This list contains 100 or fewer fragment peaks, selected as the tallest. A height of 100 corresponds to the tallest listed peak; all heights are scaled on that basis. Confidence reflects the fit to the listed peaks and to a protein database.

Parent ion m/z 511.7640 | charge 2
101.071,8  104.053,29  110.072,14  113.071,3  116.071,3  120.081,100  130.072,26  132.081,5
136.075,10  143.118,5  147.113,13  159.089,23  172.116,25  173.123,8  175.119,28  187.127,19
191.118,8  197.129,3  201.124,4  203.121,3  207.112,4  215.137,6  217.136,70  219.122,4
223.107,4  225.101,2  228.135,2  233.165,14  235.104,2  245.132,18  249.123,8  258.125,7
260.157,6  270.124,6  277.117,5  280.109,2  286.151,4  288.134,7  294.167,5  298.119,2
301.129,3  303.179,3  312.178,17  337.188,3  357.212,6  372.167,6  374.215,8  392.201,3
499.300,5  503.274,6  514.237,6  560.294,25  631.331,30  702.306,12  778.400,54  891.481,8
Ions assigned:
101.071  imm Q
104.053  imm M
120.081  imm F
159.089  imm W
175.119  y1+
217.136  a2+
245.132  b2+
258.125  internal AW
286.151  y2-NH3+
303.179  y2+
374.215  y3+
392.201  b3+
560.294  y4+
631.331  y5+
778.400  y6+
891.481  y7+
Ranked matches:
1. MLFAWAQR (0.99)
PTMs: none | Calculated mass: 1021.5168 Da | Intensity explained: 59% | Cleavages seen: 7 of 7 | From protein: Ribosyldihydronicotinamide dehydrogenase [quinone] (NQO2, A0A8V0YD42) | Residues: 204-211 | Species: Gallus gallus | Neutral mass: 1021.513 Da | Residues the ladder does not order: none

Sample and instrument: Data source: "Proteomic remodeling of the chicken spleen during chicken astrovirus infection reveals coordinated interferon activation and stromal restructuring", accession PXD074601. The sample originates from Gallus gallus. Recorded for this sample: strain: specific-pathogen-free White Leghorn; material: spleen; time: 4 days post-infection. The digesting enzyme was trypsin. These spectra were measured on Q Exactive.